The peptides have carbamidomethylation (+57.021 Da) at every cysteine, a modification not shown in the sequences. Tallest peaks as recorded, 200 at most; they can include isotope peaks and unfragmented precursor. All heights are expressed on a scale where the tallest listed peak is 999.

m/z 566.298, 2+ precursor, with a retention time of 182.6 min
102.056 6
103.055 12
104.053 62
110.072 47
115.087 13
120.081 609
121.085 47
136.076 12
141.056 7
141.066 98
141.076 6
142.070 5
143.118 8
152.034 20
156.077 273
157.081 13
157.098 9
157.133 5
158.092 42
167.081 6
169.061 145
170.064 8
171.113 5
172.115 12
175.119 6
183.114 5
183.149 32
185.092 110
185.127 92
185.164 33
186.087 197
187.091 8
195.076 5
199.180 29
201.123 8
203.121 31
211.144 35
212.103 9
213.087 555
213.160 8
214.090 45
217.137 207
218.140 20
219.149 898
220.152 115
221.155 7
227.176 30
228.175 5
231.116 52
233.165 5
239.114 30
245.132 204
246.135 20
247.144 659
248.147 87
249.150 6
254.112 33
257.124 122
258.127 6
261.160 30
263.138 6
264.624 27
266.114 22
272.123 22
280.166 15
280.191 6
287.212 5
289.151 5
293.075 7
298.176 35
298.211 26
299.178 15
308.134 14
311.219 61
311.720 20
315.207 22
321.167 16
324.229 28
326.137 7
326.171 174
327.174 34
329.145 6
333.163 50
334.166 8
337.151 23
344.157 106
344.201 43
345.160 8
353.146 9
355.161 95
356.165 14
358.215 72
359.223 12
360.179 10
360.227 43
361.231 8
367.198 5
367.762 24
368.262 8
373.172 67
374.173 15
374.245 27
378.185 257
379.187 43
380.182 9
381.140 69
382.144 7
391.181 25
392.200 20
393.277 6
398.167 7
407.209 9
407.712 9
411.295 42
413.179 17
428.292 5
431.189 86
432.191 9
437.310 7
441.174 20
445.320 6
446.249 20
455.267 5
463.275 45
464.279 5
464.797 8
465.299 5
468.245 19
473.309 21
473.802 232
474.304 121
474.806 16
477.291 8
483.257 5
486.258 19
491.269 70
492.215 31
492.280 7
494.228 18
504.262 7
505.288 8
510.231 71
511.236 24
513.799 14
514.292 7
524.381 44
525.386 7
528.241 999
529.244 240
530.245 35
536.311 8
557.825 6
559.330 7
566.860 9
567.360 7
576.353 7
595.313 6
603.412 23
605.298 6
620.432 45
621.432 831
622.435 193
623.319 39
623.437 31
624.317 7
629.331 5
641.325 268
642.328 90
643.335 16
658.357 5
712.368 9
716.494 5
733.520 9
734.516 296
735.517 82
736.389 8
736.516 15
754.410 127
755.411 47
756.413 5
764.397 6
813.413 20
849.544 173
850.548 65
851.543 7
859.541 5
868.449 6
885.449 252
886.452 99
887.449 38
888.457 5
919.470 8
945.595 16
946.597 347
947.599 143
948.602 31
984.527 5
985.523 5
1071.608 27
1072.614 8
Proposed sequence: FVMLLPSSTH (confidence 0.99)
Formula: C52H82N12O14S; Monoisotopic mass: 1130.5794 Da; Matched intensity: 57%; Organism: Homo sapiens; Precursor neutral mass: 1130.581 Da; Residues the ladder does not order: none
What each peak is: 104.053 (immonium M); 110.072 (immonium H); 120.081 (immonium F); 121.085 (immonium F+i); 156.077 (y1); 157.081 (y1+i); 157.098 (int. PS-28); 167.081 (int. PS-18); 183.149 (int. LP-28); 185.092 (int. PS); 199.180 (int. LL-28); 203.121 (int. VM-28); 211.144 (int. LP); 217.137 (int. ML-28); 218.140 (int. ML-28+i); 219.149 (a2); 220.152 (a2+i); 221.155 (a2+2i); 227.176 (int. LL); 231.116 (int. VM); 239.114 (y2-18); 245.132 (int. ML); 246.135 (int. ML+i); 247.144 (b2); 248.147 (b2+i); 249.150 (b2+2i); 254.112 (int. PSS-18); 257.124 (y2); 258.127 (y2+i); 264.624 (y5^2); 272.123 (int. PSS); 280.166 (int. LPS-18); 298.176 (int. LPS); 299.178 (int. LPS+i); 321.167 (y6^2); 324.229 (int. LLP); 344.157 (y3); 344.201 (int. VML); 345.160 (y3+i); 358.215 (int. MLL); 373.172 (int. PSST); 374.173 (int. PSST+i); 378.185 (b3); 379.187 (b3+i); 413.179 (y4-18); 431.189 (y4); 432.191 (y4+i); 455.267 (int. MLLP); 463.275 (a4); 464.279 (a4+i); 491.269 (b4); 510.231 (y5-18); 511.236 (y5-18+i); 528.241 (y5); 529.244 (y5+i); 530.245 (y5+2i); 623.319 (y6-18); 624.317 (y6-18+i); 641.325 (y6); 642.328 (y6+i); 643.335 (y6+2i); 754.410 (y7); 755.411 (y7+i); 756.413 (y7+2i); 885.449 (y8); 886.452 (y8+i); 887.449 (y8+2i); 888.457 (y8+3i); 984.527 (y9); 985.523 (y9+i)

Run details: The sample comes from Homo sapiens. Experimental condition: material: formalin-fixed paraffin-embedded tumor tissue; clinical group: diffuse large B-cell lymphoma; mixed: patient tumor and super-SILAC cell line standard; extract: tryptic peptides, strong anion exchange fractionation. Peptide fragmentation: HCD.